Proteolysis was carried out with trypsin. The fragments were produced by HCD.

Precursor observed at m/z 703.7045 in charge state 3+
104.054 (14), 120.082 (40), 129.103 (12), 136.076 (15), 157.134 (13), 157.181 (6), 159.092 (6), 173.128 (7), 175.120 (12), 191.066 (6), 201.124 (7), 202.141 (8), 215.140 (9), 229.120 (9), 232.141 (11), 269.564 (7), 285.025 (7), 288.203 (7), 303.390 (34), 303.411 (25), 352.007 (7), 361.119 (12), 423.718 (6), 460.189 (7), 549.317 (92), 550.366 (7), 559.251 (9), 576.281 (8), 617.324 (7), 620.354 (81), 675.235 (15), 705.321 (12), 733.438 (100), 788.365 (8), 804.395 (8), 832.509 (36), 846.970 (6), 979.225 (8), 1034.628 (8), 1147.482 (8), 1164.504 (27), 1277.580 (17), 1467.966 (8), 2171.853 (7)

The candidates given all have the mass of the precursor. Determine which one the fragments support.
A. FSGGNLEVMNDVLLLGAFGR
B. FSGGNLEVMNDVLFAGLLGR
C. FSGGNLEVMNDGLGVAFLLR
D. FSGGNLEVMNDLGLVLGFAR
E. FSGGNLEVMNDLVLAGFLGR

E = FSGGNLEVMNDLVLAGFLGR.

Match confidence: 0.99
Fragment assignments: 733.438 (y7), 549.317 (y5), 620.354 (y6), 120.082 (imm F), 832.509 (y8), 1164.504 (b11), 1277.580 (b12), 104.054 (imm M), 175.120 (y1), 361.119 (int MND), 705.321 (b7), 232.141 (y2), 229.120 (int EV), 559.251 (b6-NH3), 804.395 (b8), 576.281 (b6), 1147.482 (b11-NH3), 201.124 (int EV-CO), 460.189 (int VMND)